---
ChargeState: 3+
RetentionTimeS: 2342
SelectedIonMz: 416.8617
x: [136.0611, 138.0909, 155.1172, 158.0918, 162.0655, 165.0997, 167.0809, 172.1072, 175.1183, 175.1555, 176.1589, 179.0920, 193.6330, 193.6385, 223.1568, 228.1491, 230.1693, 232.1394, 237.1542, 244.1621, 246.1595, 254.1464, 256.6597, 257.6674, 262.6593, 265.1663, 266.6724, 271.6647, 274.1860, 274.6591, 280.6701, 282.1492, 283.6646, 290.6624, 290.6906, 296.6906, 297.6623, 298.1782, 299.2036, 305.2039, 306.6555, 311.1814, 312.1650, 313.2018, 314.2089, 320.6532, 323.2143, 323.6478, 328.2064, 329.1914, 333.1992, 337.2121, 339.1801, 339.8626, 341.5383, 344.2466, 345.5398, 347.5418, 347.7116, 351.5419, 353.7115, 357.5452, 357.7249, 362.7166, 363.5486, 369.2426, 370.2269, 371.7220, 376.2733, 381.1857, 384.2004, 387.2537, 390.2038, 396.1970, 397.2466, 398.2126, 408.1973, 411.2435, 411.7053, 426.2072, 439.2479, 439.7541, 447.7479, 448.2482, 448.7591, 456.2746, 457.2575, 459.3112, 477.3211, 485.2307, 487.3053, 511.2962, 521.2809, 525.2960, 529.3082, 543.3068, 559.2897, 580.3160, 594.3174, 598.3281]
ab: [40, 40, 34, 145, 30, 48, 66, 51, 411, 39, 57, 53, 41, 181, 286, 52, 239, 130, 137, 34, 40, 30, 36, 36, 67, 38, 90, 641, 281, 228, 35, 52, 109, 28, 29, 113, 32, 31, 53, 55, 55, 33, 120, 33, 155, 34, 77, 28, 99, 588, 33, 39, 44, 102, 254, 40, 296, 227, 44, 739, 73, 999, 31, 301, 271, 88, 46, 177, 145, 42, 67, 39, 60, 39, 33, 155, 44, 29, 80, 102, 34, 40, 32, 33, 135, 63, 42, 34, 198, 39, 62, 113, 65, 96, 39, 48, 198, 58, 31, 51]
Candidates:
1) [TMT6plex]-RS[Phospho]SLS[Phospho]PGR | uncertain
2) [TMT6plex]-RSS[Phospho]LS[Phospho]PGR | uncertain
From protein: Probable ATP-dependent RNA helicase DDX23 (DDX23, Q9BUQ8) | Residues: 105-112 | Species: Homo sapiens | Neutral mass: 1247.563 Da
Peak identities under the best match: 158.0918 -> y1-NH3; 165.0997 -> y3++; 175.1183 -> y1; 193.6385 -> b1++; 228.1491 -> b2-H3PO4++; 230.1693 -> whole tag; 232.1394 -> y2; 271.6647 -> b3-H3PO4++; 311.1814 -> y3-H2O; 312.1650 -> y3-NH3; 320.6532 -> b3++; 328.2064 -> b4-H3PO4++; 329.1914 -> y3; 384.2004 -> precursor-H3PO4+++; 398.2126 -> y4-H3PO4; 411.7053 -> b5-H3PO4++; 511.2962 -> y5-H3PO4; 598.3281 -> y6-H3PO4

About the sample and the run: Sample organism: Homo sapiens. Recorded for this sample: material: cells; medium: IMDM with GlutaMAX and 10% fetal bovine serum; extract: pSer/pThr phosphopeptides (Ti4+-IMAC). Proteins were cut into peptides with trypsin. Peptides were fragmented with HCD and the spectra were recorded on Q Exactive Plus.